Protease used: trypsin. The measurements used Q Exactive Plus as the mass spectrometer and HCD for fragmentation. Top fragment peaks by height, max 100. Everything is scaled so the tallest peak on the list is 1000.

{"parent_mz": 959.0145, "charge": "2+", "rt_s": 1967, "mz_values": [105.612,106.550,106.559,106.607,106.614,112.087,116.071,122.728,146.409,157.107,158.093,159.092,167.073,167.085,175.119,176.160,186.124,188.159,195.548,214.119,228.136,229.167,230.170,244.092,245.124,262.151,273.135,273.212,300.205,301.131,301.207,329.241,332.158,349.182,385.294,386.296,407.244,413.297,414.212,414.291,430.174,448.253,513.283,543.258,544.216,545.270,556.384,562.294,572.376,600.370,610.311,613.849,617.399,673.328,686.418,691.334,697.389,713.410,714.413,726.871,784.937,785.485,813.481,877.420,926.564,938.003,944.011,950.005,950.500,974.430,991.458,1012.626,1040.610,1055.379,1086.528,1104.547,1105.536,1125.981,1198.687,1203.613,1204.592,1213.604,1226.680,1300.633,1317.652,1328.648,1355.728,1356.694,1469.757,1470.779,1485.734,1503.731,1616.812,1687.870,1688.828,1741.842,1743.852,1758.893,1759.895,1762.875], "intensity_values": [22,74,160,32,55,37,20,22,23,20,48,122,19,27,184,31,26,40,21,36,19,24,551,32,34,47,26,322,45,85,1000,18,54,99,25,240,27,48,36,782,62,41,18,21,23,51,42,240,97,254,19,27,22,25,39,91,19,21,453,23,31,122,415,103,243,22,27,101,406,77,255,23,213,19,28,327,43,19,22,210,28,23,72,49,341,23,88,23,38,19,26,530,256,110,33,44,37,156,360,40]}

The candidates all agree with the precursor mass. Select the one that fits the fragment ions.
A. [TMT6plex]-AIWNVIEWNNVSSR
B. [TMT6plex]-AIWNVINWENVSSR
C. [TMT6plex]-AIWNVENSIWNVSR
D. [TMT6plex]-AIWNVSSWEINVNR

B, sequence [TMT6plex]-AIWNVINWENVSSR.

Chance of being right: 0.99
Ion assignments: imm R-NH3 at 112.087 | y1-H2O at 157.107 | y1-NH3 at 158.093 | imm W at 159.092 | y1 at 175.119 | NV-CO internal at 186.124 | NV internal at 214.119 | IN internal at 228.136 | intact tag at 230.170 | EN internal at 244.092 | y2-NH3 at 245.124 | y2 at 262.151 | WN-CO internal at 273.135 | a1 at 273.212 | WN internal at 301.131 | b1 at 301.207 | y3-NH3 at 332.158 | y3 at 349.182 | a2 at 386.296 | IWN internal at 414.212 | b2 at 414.291 | NWE internal at 430.174 | y4 at 448.253 | IWNV internal at 513.283 | INWE internal at 543.258 | NWEN internal at 544.216 | y5-NH3 at 545.270 | y5 at 562.294 | a3 at 572.376 | b3 at 600.370 | y6-H2O at 673.328 | a4 at 686.418 | y6 at 691.334 | b4-NH3 at 697.389 | b4 at 714.413 | a5 at 785.485 | b5 at 813.481 | y7 at 877.420 | b6 at 926.564 | precursor-H2O++ at 950.005 | precursor-NH3++ at 950.500 | y8-NH3 at 974.430 | y8 at 991.458 | b7 at 1040.610 | y9-H2O at 1086.528 | y9 at 1104.547 | a8 at 1198.687 | y10 at 1203.613 | b8 at 1226.680 | y11-NH3 at 1300.633 | y11 at 1317.652 | b9 at 1355.728 | y12-H2O at 1485.734 | y12 at 1503.731 | y13 at 1616.812